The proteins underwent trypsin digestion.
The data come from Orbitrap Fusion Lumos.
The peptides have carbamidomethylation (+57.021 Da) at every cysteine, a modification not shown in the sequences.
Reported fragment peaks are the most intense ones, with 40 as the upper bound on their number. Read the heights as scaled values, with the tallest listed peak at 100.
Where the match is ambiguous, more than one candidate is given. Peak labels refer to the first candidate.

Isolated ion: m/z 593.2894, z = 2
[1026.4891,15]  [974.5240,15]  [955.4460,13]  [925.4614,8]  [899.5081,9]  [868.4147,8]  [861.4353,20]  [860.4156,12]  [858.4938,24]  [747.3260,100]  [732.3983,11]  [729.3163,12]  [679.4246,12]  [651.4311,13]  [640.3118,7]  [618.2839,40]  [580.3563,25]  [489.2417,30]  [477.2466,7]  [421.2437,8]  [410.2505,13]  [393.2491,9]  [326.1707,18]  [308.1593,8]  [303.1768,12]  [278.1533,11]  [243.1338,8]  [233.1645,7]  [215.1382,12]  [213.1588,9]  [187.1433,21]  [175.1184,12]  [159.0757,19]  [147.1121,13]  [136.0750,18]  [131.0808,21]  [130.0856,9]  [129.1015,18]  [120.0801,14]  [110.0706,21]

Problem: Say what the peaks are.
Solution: y1 = 175.1184; y2 = 303.1768; y4 = 489.2417; y5 = 618.2839; y6 = 747.3260; y7 = 860.4156; b3 = 326.1707; y6-H2O = 729.3163; b3-H2O = 308.1593; b4-H2O = 421.2437

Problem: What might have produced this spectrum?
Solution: [-17.0265]-QITIEEGEQR
Certainty: 99%
Likely interfering peptide: RPVGIGVYGHPSHLESEFEMK [z=4] - y1 = 147.1121; y2 = 278.1533; b4 = 410.2505; b6 = 580.3563; b7 = 679.4246; b9 = 899.5081